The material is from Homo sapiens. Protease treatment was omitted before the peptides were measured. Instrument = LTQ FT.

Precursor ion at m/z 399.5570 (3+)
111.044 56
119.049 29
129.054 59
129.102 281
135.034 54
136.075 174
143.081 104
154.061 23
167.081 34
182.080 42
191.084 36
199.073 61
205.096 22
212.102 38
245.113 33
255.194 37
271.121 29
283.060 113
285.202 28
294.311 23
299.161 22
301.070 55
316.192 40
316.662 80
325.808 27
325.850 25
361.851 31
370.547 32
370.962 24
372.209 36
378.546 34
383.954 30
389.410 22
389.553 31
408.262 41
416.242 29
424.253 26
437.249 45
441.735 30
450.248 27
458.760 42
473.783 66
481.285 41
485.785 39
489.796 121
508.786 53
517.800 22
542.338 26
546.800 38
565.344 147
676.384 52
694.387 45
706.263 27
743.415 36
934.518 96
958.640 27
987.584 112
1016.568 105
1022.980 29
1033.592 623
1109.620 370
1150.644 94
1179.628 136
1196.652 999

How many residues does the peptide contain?
Its length is 9 residues.

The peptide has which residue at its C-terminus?
Y, tyrosine.

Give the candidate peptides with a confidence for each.
SMRKEKRVY
Reliability: 0.99

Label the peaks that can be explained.
136.075 → Imm-Y
182.080 → y1
191.084 → a2
316.662 → b5^2
370.547 → y8^3
416.242 → internal MRK
437.249 → y3
450.248 → b7-17^2
458.760 → b7^2
481.285 → y7-17^2
489.796 → y7^2
542.338 → internal RKEK
546.800 → y8-17^2
565.344 → y4
694.387 → y5
1109.620 → y8
1196.652 → precursor